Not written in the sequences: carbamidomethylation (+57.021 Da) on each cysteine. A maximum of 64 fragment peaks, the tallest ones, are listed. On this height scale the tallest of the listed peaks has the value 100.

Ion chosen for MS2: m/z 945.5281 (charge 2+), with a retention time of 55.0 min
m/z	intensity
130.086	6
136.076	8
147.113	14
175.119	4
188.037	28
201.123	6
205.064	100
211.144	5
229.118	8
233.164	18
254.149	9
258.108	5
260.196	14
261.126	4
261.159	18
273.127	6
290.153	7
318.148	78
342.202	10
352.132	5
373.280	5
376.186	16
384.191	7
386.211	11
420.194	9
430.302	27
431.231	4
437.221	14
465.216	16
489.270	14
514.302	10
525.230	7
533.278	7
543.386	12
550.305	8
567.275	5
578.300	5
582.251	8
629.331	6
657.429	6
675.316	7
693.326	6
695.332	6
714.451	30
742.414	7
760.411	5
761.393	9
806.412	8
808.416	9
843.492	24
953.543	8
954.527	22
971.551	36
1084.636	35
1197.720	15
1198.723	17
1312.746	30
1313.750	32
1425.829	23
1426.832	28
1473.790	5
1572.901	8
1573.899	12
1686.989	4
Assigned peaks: 147.113 y1 +K, 260.196 y2 +I, 373.280 y3 +L, 430.302 y4 +G, 543.386 y5 +L, 657.429 y6 +N, 714.451 y7 +G, 843.492 y8 +E, 971.551 y9 +Q, 1084.636 y10 +I, 1197.720 y11 +L, 1312.746 y12 +D, 1425.829 y13 +L, 1572.901 y14 +F, 205.064 b2 +GM(ox), 318.148 b3 +L, 465.216 b4 +F, 578.300 b5 +L, 693.326 b6 +D, 806.412 b7 +L, 130.086 y1-NH3, 953.543 y9-H2O, 954.527 y9-NH3, 254.149 b3-CH4SO, 514.302 b5-CH4SO, 629.331 b6-CH4SO, 675.316 b6-H2O, 742.414 b7-CH4SO, 290.153 a3, 437.221 a4, 550.305 a5, 201.123 internal-LD-CO, 229.118 internal-LD, 233.164 internal-LF-CO, 258.108 internal-QE, 261.126 internal-M(ox)L, 261.159 internal-LF, 342.202 internal-LDL, 376.186 internal-FLD, 489.270 internal-LFLD, 1198.723 y11 13C, 1313.750 y12 13C, 1426.832 y13 13C, 1573.899 y14 13C
Candidate: GM(ox)LFLDLIQEGNLGLIK, probability 99%
Matched intensity: 84%
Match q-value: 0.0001
Neutral mass: 1889.042 Da

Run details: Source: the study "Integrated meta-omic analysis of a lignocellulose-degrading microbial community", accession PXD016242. The proteins were cleaved with trypsin. Precursors were fragmented using HCD; instrument: Q Exactive.